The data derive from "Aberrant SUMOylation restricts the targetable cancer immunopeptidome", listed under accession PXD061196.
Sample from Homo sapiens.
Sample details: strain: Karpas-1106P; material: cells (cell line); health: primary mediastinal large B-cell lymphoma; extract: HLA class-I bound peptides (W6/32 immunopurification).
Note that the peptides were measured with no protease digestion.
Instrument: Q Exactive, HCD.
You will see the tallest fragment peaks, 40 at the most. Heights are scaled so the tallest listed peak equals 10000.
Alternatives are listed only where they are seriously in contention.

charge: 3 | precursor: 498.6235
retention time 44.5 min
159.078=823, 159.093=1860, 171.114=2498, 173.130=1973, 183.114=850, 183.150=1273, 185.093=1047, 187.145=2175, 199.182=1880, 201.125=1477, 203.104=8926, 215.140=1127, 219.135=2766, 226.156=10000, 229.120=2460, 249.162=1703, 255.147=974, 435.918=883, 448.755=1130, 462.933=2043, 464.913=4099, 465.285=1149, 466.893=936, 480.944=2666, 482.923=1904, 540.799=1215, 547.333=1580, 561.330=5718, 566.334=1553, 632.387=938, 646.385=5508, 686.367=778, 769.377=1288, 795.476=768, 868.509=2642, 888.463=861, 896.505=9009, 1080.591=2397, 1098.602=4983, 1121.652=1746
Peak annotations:
ion	m/z
immonium W	159.093
b2	171.114
y2-18	185.093
y2	203.104
y9-18^2	540.799
b11^2	646.385
y7	888.463
y9-18	1080.591
y9	1098.602
Best match: GLPKPLTLRWEPS, probability 0.90
Mods: none
Theoretical neutral mass: 1492.8402 Da
Precursor mass error: +5.7 ppm
Explained intensity: 29%
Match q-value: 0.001
Protein match: HLA class I histocompatibility antigen, B alpha chain (HLA-B, P01889)
Position in protein: 289-301
Organism: Homo sapiens
Precursor neutral mass: 1492.849 Da